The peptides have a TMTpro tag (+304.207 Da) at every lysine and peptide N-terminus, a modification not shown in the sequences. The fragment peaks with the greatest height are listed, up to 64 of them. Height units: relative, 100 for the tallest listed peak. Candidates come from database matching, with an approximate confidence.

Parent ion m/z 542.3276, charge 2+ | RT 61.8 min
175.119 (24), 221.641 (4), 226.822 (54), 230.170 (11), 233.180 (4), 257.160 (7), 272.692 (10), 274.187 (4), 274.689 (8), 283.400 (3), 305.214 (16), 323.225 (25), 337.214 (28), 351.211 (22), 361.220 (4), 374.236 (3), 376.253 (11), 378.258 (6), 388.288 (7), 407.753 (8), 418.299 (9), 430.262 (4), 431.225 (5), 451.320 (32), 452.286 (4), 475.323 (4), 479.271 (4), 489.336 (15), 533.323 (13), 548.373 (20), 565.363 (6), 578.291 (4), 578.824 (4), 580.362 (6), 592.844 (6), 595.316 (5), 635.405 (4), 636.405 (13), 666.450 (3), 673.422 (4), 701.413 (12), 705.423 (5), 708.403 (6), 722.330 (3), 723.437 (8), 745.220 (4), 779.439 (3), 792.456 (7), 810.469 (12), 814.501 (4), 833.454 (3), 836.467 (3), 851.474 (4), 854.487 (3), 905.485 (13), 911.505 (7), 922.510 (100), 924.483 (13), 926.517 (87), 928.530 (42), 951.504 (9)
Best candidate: ALFSSVR
Match probability: 99%
Close rivals: none in contention
Mods: only the fixed ones
Elemental formula: C43[13C]7H83N11[15N]2O13
Monoisotopic mass: 1082.6409 Da
Precursor mass error: -0.2 ppm
Share of listed intensity explained: 21%
Precursor neutral mass: 1082.641 Da
Peak labels:
* 175.119 = y1
* 257.160 = y2-17
* 274.187 = y2
* 305.214 = intact tag
* 361.220 = y3
* 376.253 = b1
* 431.225 = y4-17
* 489.336 = b2
* 533.323 = parent-18^2+
* 578.291 = y5-17
* 595.316 = y5
* 636.405 = b3
* 705.423 = b4-18
* 708.403 = y6
* 723.437 = b4
* 792.456 = b5-18
* 810.469 = b5

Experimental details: Enzymatic digestion was performed using trypsin. The experiment used Orbitrap Fusion Lumos as its mass spectrometer.